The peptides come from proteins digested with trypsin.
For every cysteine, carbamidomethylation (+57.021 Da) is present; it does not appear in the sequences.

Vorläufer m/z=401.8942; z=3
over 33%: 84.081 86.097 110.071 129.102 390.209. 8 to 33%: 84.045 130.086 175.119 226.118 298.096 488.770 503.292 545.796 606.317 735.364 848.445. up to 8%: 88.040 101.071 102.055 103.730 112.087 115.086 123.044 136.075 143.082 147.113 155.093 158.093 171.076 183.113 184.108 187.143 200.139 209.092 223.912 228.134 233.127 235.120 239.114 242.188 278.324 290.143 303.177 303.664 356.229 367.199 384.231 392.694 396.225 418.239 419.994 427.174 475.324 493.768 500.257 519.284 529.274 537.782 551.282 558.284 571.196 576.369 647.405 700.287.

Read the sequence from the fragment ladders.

Precursor record: m/z 401.8942 | charge 3+ | neutral mass 1202.661 Da.

Stepping through the y ions from the C-terminus, beginning from water plus a proton (19.018):
y1 175.119: +156.101 = R
y2 290.143: +115.024 = D
y3 418.239: +128.096 = K
y4 519.284: +101.045 = T
y5 606.317: +87.033 = S
y6 735.364: +129.047 = E
y7 848.445: +113.081 = L/I
Step from the final y ion to the whole peptide (MH+): 355.22 = an unassigned stretch

Stepping through the b ions from the N-terminus, beginning from a proton (1.007):
b2 228.134: +227.127 = a gap that may be A + R, or L/I + N, or Q + V (this step gives no order)
b3 356.229: +128.095 = K

Combined: <gap 227.127>KLESTKDR. These steps give only the mass of each gap. L = Leu or Ile.

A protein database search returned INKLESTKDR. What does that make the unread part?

The gap of 227.127 is IN, calculated 227.127.
Total: 1202.662 Da calculated, 1202.661 Da from the precursor.

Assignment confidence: secure, 99%
Ion assignments:
84.045  imm E-H2O
84.081  imm K-NH3
86.097  imm L/I
88.040  imm D
102.055  imm E
112.087  imm R-NH3
158.093  y1-NH3
175.119  y1
200.139  a2
228.134  b2
290.143  y2
303.664  y5²⁺
356.229  b3
396.225  prec-NH3³⁺
418.239  y3
488.770  y8²⁺
519.284  y4
545.796  y9²⁺
606.317  y5
735.364  y6
848.445  y7